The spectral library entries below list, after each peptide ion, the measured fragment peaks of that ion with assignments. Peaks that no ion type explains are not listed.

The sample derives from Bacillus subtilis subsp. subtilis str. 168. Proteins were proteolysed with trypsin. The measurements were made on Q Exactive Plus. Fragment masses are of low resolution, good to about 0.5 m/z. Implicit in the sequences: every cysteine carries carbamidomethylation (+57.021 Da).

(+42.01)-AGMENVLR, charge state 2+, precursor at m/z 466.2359
  762.47 Th, 17 [y6 isotope]
  761.58 Th, 61 [y6]
  644.32 Th, 19 [b6]
  631.28 Th, 16 [y5 isotope]
  630.41 Th, 100 [y5]
  627.28 Th, 21 [b6-17]
  626.36 Th, 19 [b6-18]
  528.16 Th, 6 [b5-17]
  502.38 Th, 4 [y4 isotope]
  501.48 Th, 37 [y4]
  430.96 Th, 30 [b4]
  409.83 Th, 16 [y7^2+]
  387.39 Th, 27 [y3]
  302.05 Th, 11 [b3]
  288.21 Th, 44 [y2]
  175.12 Th, 24 [y1]
  171.07 Th, 7 [b2]
  153.00 Th, 14 [b2-18]
Posterior probability: 0.85